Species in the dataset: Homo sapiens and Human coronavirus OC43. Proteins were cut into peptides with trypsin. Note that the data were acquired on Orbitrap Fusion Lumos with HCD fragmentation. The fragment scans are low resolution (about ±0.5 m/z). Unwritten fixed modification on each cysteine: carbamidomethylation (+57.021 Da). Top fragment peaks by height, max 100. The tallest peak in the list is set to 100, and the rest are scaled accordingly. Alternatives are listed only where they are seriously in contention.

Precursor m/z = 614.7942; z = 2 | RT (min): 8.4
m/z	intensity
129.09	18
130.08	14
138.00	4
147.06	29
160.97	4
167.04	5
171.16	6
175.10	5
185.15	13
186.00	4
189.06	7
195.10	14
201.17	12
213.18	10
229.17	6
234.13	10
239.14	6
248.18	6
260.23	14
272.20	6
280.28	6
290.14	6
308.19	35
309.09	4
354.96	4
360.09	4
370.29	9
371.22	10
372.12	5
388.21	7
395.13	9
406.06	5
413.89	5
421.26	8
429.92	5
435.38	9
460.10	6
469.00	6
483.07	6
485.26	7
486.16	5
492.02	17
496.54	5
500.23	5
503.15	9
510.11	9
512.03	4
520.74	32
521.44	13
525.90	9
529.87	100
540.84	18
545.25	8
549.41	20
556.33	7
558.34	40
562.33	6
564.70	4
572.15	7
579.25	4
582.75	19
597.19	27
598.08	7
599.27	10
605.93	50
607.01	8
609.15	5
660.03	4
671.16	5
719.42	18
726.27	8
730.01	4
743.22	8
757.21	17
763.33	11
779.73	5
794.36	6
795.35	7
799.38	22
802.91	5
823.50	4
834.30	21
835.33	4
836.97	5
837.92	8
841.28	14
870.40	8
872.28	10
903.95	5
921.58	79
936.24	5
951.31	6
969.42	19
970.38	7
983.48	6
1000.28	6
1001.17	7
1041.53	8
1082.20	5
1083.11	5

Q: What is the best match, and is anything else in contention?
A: LGHSDSEDQLK [99%]

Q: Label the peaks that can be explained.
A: y1-H2O = 129.09, y1 = 147.06, b2 = 171.16, y2 = 260.23, a3 = 280.28, b3-H2O = 290.14, b3 = 308.19, y3-H2O = 370.29, y3-NH3 = 371.22, y3 = 388.21, b4 = 395.13, y4 = 503.15, b5 = 510.11, y9-H2O²⁺ = 520.74, y9²⁺ = 529.87, y10²⁺ = 558.34, b6-H2O = 579.25, b6 = 597.19, b6+i = 598.08, prec-H2O²⁺ = 605.93, y6 = 719.42, b7 = 726.27, y7 = 834.30, y7+i = 835.33, b8 = 841.28, y8 = 921.58, b9-H2O = 951.31, b9 = 969.42, b9+i = 970.38, y9-NH3 = 1041.53

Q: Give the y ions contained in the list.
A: y1, y2, y3, y4, y6, y7, y8, y9 and y10.

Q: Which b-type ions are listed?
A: b2, b3, b4, b5, b6, b7, b8 and b9.

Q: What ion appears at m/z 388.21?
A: m/z 388.21 corresponds to y3, i.e. the last 3 residues (QLK), charge 1+.